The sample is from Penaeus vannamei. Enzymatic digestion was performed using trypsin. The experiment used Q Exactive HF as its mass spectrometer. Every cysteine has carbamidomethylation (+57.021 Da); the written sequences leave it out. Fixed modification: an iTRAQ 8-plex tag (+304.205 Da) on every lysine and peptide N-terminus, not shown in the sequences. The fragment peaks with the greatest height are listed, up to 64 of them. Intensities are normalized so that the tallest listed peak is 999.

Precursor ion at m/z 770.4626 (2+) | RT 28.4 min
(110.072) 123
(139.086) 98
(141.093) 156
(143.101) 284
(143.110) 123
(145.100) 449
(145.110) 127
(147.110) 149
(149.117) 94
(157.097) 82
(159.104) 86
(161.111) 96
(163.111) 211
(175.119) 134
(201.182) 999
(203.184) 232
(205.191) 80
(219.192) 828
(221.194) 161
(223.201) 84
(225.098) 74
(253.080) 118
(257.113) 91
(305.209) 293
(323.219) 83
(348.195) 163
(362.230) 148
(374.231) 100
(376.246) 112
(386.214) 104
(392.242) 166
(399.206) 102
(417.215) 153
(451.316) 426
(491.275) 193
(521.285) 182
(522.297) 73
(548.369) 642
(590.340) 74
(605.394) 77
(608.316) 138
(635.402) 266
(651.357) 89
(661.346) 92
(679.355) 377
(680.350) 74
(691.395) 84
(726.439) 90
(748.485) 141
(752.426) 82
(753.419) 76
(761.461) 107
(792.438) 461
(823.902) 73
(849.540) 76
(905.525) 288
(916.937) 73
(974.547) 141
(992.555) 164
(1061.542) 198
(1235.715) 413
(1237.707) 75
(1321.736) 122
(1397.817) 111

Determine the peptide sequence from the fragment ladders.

The precursor appears at m/z 770.4626 with charge 2+; its neutral mass is 1538.911 Da.

y ladder, starting at 19.018 for water plus a proton, read from the C-terminus:
y1 451.316: +432.298 = K(+304.21)
y2 548.369: +97.053 = P
y3 635.402: +87.033 = S
y4 748.485: +113.083 = L/I
Interval from the last y ion to the full peptide (MH+): 791.43 = a gap that this step does not resolve

In the b series, reading runs from the N-terminus and begins at a proton (1.007):
b1 392.242: +391.235 = S with the terminal +304.21
b2 521.285: +129.043 = E
b3 608.316: +87.031 = S
b4 679.355: +71.039 = A
b5 792.438: +113.083 = L/I
b6 905.525: +113.087 = L/I
b7 992.555: +87.030 = S
Final b -> MH+ less water: 529.35 = a mass that would fit K(+304.21) + P

Match: SESAIISPK, calculated mass 1538.913 Da. These steps cannot tell L from I.

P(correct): 99%
Peak annotations: 548.369 is y2, 792.438 is b5, 451.316 is y1, 679.355 is b4, 305.209 is cleaved tag, 905.525 is b6, 635.402 is y3, 521.285 is b2, 392.242 is b1, 992.555 is b7, 748.485 is y4, 974.547 is b7-H2O, 608.316 is b3, 761.461 is p-H2O++, 661.346 is b4-H2O, 651.357 is a4